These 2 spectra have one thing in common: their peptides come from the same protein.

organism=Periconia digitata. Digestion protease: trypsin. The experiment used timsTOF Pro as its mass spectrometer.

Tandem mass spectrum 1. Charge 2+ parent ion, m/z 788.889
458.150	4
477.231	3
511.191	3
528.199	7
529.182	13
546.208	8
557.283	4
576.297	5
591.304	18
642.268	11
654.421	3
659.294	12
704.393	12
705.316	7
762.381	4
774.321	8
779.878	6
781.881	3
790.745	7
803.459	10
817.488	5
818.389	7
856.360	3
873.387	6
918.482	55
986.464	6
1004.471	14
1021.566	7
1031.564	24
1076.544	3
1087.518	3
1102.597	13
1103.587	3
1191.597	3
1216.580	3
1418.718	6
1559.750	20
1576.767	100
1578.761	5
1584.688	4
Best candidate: GTDSNAIDVLTEVSR (99%)
Identified fragments:
b5-NH3	458.150
b6-H2O	528.199
b6-NH3	529.182
b6	546.208
y5	591.304
b7-NH3	642.268
b7	659.294
y6	704.393
b8	774.321
precursor-H2O 2+	779.878
y7	803.459
b9-NH3	856.360
b9	873.387
y8	918.482
b10	986.464
y9	1031.564
b11	1087.518
y10	1102.597
b12	1216.580
y13	1418.718
precursor	1576.767

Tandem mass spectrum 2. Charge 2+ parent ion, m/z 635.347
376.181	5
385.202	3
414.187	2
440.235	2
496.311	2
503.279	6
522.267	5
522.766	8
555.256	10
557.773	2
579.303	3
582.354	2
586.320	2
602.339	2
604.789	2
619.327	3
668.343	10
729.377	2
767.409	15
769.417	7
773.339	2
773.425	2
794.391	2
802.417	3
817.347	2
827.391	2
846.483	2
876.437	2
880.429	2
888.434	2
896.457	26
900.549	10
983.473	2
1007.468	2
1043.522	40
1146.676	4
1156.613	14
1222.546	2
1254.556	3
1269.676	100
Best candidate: IIFEVLEHNR (99%)
Identified fragments:
b4	503.279
y8 2+	522.267
y4	555.256
y5	668.343
y6	767.409
y7	896.457
y8	1043.522
y9	1156.613

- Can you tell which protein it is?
  TATA-binding protein interacting (TIP20) domain-containing protein (PDIGIT_LOCUS14355, A0A9W4UUV6).

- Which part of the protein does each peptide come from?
  GTDSNAIDVLTEVSR (183-197), IIFEVLEHNR (214-223).

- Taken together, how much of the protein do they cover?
  Covered: 25 of 1342 residues = 2%.